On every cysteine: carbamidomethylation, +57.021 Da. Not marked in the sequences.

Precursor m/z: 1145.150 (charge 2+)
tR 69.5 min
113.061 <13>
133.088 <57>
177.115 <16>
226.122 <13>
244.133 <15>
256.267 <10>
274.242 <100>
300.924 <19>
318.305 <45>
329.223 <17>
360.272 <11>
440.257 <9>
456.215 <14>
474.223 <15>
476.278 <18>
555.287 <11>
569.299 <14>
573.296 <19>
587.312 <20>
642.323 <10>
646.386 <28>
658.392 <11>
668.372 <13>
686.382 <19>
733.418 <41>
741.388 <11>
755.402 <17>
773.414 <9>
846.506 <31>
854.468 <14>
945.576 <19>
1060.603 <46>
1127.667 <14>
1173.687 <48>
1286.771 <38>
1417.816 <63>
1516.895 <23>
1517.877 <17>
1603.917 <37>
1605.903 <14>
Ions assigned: [(476.278, "y4"), (646.386, "y6 +GL"), (733.418, "y7 +S"), (846.506, "y8 +L"), (945.576, "y9 +V"), (1060.603, "y10 +D"), (1173.687, "y11 +L"), (1286.771, "y12 +L"), (1417.816, "y13 +M"), (1516.895, "y14 +V"), (1603.917, "y15 +S"), (244.133, "b3 +VSG"), (573.296, "b6 +LTD"), (686.382, "b7 +L"), (773.414, "b8 +S"), (226.122, "b3-H2O"), (440.257, "b5-H2O"), (555.287, "b6-H2O"), (668.372, "b7-H2O"), (755.402, "b8-H2O"), (854.468, "b9-H2O")]
Putative peptide: VSGLTDLSVMLLDVLSGLDTLK, 99%
Modifications: none | Molecular formula: C101H177N23O34S | Bonds covered: 13 of 21 | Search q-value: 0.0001 | From protein: Adenylosuccinate synthetase (purA, A0A1D2LGJ9)

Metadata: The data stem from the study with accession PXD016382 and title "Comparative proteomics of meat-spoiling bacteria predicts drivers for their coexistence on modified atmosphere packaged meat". Digestion protease: trypsin. Fragmentation by HCD; spectra measured on Q Exactive HF-X.